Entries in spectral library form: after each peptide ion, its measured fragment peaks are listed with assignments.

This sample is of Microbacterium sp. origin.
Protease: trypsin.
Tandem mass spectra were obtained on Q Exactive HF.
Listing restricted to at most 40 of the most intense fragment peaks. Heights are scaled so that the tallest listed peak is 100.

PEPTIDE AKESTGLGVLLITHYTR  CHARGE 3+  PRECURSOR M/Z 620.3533
129.1023 100
155.1181 4
157.1335 37
175.1190 13 y1
183.1130 5 b2-NH3
185.1285 43
195.1133 4
199.1808 4
200.1393 23 b2
228.1348 5 int(GLG)
240.1346 4
256.1652 36
270.1815 6 int(LGV)
276.1661 7 y2
286.1393 7
299.1713 7
311.1719 6 b3-H2O
329.1819 8 b3
353.1844 4
369.2495 5
370.2105 4
439.2307 14 y3
444.2930 15
576.2878 19 y4
677.3365 50 y5
744.3910 6 b8
757.4202 71 y14-NH3(2+)
790.4202 40 y6
791.4138 7
843.4573 14 b9
871.4632 35
903.5048 34 y7
956.5394 10 b10
984.5441 13
1016.5898 33 y8
1017.6060 7
1055.5852 18
1069.6288 5 b11
1115.6569 4 y9
1172.6791 20 y10
How sure: confident

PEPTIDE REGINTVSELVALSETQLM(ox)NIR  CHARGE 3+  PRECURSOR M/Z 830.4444
175.1193 57 y1
183.1490 47
185.1288 30 int(AL)
199.0717 12 int(SE-H2O)
200.1033 13
211.1438 11
217.0827 30 int(SE)
229.1192 14
240.0980 45
246.1551 10
258.1098 11
311.1354 13
331.4749 11
402.2451 16 y3
549.2853 18 y4
662.3706 16 y5
770.4151 30 b7
790.4217 14 y6
827.4689 14 y7-CH4SO
891.4758 16 y7
892.4767 16 y7 M+1
956.5141 14 y8-CH4SO
986.4891 100 b9
1020.5192 12 y8
1043.5438 51 y9-CH4SO
1099.5762 65 b10
1107.5439 64 y9
1156.6351 14 y10-CH4SO
1198.6400 11 b11
1220.6276 15 y10
1269.6809 34 b12
1270.6685 14
1291.6702 15 y11
How sure: probable